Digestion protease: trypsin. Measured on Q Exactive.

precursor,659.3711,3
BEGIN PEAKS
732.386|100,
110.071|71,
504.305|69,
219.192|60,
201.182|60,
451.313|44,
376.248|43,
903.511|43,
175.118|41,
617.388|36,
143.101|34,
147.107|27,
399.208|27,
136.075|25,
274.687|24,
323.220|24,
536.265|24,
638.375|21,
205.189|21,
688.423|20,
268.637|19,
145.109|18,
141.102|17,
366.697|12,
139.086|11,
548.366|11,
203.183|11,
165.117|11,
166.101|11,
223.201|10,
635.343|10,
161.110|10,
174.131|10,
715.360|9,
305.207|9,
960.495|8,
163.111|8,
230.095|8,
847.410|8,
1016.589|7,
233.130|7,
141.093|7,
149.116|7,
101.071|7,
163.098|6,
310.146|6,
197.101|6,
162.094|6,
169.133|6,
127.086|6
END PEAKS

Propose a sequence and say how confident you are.
(+304.21)-AQIATGGIIDPVHSHR - 99%

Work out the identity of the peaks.
101.071 -> immonium Q | 110.071 -> immonium H | 175.118 -> y1 | 268.637 -> y4++ | 366.697 -> y6++ | 376.248 -> b1 | 399.208 -> y3 | 504.305 -> b2 | 536.265 -> y4 | 617.388 -> b3 | 688.423 -> b4 | 715.360 -> y6-NH3 | 732.386 -> y6 | 847.410 -> y7 | 903.511 -> b7 | 960.495 -> y8 | 1016.589 -> b8

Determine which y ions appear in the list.
y1, y3, y4, y6, y7 and y8.